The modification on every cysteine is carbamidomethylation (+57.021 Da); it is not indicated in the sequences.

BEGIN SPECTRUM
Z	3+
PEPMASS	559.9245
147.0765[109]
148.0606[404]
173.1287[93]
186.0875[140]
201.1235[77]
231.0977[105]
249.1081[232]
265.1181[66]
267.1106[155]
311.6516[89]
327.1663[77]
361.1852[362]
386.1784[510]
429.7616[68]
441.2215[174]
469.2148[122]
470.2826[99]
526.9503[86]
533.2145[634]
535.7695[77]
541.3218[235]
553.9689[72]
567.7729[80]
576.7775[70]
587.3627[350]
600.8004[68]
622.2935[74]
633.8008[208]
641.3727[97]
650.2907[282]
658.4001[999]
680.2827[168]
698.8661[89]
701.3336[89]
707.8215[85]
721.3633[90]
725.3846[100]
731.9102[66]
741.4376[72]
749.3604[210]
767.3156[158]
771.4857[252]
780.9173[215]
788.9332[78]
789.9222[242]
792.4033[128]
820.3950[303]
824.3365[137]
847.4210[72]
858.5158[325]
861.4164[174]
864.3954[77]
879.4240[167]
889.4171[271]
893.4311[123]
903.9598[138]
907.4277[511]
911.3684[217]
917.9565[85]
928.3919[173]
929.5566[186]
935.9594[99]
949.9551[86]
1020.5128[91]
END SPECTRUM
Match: RDNM[+15.9949]FSGSKINYTE (confidence 0.99)
Modifications: oxidation on M4
Molecular formula: C70H108N20O26S
Calculated monoisotopic mass: 1676.7464 Da
Share of listed intensity explained: 29%
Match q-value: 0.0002
Observed mass: 1676.752 Da
Residues the ladder does not order: R1-N3, K9-I10
Ions assigned:
533.2145 → b4
386.1784 → b3
148.0606 → y1
249.1081 → y2
911.3684 → b8
633.8008 → b11^2
680.2827 → b5
767.3156 → b6
267.1106 → b4^2
824.3365 → b7
893.4311 → y8-H2O
469.2148 → b4-CH4SO
231.0977 → y2-H2O
567.7729 → b10-H2O^2
576.7775 → b10^2

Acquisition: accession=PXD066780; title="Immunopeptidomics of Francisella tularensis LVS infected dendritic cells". Digestion protocol: none (no protease). The instrument used was Q Exactive.